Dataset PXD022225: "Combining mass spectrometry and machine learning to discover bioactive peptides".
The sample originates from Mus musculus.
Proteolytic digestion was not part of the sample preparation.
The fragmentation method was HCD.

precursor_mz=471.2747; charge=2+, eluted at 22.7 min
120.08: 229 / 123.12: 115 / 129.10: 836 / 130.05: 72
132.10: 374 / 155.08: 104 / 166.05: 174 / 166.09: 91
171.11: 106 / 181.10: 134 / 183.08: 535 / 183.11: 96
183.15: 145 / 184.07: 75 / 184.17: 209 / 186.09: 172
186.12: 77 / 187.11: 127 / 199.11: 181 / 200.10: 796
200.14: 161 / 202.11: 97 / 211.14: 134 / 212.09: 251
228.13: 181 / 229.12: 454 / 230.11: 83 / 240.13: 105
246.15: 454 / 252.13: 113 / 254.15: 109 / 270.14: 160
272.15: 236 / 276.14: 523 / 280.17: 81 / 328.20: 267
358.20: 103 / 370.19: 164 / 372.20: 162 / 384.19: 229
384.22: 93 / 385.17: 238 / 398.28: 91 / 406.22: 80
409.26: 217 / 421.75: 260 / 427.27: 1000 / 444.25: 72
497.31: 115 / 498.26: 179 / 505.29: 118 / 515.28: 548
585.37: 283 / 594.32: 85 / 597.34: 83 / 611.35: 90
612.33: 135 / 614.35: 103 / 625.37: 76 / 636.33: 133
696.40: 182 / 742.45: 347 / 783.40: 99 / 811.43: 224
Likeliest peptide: AQKVPTANL [0.99]
Mods: none | Calculated monoisotopic mass: 940.5342 Da | Precursor error: +0.7 ppm | Cleavages seen: 6 of 8 | Protein's organism: Mus musculus | Measured neutral mass: 940.535 Da | Order not fixed by the main ion series: A1-Q2, P5-T6
Interpreted peaks:
| m/z | ion |
|---|---|
| 132.10 | y1 +L |
| 246.15 | y2 +N |
| 515.28 | y5 +PTA |
| 614.35 | y6 +V |
| 742.45 | y7 +K |
| 200.10 | b2 +AQ |
| 328.20 | b3 +K |
| 427.27 | b4 +V |
| 625.37 | b6 +PT |
| 696.40 | b7 +A |
| 228.13 | y2-H2O |
| 229.12 | y2-NH3 |
| 498.26 | y5-NH3 |
| 183.08 | b2-NH3 |
| 409.26 | b4-H2O |
| 254.15 | b5-NH3++ |
| 171.11 | int. PT-CO |
| 181.10 | int. PT-H2O |
| 186.09 | int. AN |
| 199.11 | int. PT |
| 252.13 | int. PTA-H2O |
| 270.14 | int. PTA |
| 384.19 | int. PTAN |